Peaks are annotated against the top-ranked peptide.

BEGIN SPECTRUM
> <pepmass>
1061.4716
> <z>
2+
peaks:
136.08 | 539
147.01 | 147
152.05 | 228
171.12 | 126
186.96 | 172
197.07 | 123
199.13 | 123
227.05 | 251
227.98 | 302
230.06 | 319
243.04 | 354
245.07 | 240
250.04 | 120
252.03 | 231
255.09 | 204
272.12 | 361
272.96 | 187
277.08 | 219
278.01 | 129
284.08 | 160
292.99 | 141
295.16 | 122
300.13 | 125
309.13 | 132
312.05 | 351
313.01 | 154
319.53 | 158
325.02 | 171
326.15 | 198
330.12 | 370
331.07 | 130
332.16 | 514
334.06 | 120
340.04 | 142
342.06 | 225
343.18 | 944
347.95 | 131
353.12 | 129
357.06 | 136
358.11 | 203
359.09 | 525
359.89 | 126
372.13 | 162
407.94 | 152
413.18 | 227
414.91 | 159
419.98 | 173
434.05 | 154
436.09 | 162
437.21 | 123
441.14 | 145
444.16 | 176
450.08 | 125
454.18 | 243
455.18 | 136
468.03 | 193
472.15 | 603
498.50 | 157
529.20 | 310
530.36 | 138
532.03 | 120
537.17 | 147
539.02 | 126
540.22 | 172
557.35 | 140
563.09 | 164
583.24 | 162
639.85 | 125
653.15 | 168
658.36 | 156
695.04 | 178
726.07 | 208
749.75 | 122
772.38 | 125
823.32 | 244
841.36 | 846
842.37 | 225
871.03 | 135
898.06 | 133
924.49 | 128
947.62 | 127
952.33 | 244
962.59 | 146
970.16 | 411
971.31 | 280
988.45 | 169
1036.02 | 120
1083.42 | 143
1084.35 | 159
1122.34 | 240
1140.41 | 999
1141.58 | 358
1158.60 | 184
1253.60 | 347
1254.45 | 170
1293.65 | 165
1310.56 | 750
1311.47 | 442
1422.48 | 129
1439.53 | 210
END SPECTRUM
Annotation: 272.12 [y2 +PR], 343.18 [y3 +A], 529.20 [y5 +GE], 658.36 [y6 +E], 227.98 [b2 +IN], 255.09 [y2-NH3], 841.36 [y9-H3PO4], 1083.42 [y11-H3PO4], 1140.41 [y12-H3PO4], 1253.60 [y13-H3PO4], 1310.56 [y14-H3PO4], 1439.53 [y15-H3PO4], 325.02 [b3-H2O], 444.16 [a4], 557.35 [a5], 326.15 [y3-NH3 or b3-NH3], 454.18 [b4-H2O or y4-H2O], 472.15 [b4 or y4], 530.36 [y5 M+1], 842.37 [y9-H3PO4 M+1], 1141.58 [y12-H3PO4 M+1], 1254.45 [y13-H3PO4 M+1], 1311.47 [y14-H3PO4 M+1]
What it could be:
* INDELEGLGLEGGS(ph)EGEAPR | 0.99
PTMs: phosphorylation on S14
Formula: C84H137N24O38P
Mass error: +1.1 ppm
Cleavages seen: 5 of 19
Protein: BEN domain-containing protein 3 (Bend3, Q6PAL0)
Taxon: Mus musculus

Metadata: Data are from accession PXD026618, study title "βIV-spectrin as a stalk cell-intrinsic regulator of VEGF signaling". Source organism: Mus musculus. Measurements were performed with Orbitrap Fusion Lumos as the instrument. Fragments were measured at unit resolution, so match them within 0.5 m/z.